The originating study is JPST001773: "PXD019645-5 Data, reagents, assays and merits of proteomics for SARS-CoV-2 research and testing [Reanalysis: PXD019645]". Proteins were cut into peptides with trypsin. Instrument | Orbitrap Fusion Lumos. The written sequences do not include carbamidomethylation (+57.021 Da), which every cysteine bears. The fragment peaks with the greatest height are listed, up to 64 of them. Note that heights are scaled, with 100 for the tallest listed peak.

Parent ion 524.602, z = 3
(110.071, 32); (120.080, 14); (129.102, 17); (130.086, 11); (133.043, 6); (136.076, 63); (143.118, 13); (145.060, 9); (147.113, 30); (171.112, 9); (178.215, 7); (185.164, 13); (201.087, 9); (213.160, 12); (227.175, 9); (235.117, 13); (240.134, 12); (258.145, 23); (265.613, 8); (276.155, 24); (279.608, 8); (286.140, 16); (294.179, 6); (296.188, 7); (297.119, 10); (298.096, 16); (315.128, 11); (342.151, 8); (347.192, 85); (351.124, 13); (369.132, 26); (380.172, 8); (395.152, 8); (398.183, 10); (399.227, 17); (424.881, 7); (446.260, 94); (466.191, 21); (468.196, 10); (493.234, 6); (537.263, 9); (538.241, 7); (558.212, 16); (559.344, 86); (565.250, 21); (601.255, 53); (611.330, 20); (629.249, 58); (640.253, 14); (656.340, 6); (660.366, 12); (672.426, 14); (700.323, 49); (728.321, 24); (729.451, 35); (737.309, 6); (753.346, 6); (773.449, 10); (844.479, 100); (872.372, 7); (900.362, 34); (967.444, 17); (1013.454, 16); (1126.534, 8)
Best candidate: YPHCAVDGLLVAEK
Certainty: 0.99
Runners-up: n/a
Calculated monoisotopic mass: 1570.7814 Da; Explained intensity: 79%; Backbone bonds with an ion: 12 of 13; Neutral mass: 1570.784 Da; Residues the ladder does not order: Y1-P2
Peak identities:
110.071 immonium H
129.102 y1-H2O
130.086 y1-NH3
133.043 immonium C(cam)
136.076 immonium Y
143.118 internal-AV-CO
147.113 y1
171.112 internal-AV
185.164 internal-LV-CO
201.087 internal-AE
213.160 internal-LV
227.175 internal-LL
235.117 internal-PH
258.145 y2-H2O
276.155 y2
279.608 b4(2+)
286.140 internal-AVD
298.096 internal-HC
315.128 b5(2+)
347.192 y3
369.132 internal-HCA
380.172 b3-H2O
395.152 internal-PHC
398.183 b3
446.260 y4
558.212 b4
559.344 y5
601.255 a5
629.249 b5
656.340 y12(2+)
672.426 y6
700.323 a6
728.321 b6
729.451 y7
844.479 y8
872.372 a8
900.362 b8
1013.454 b9
1126.534 b10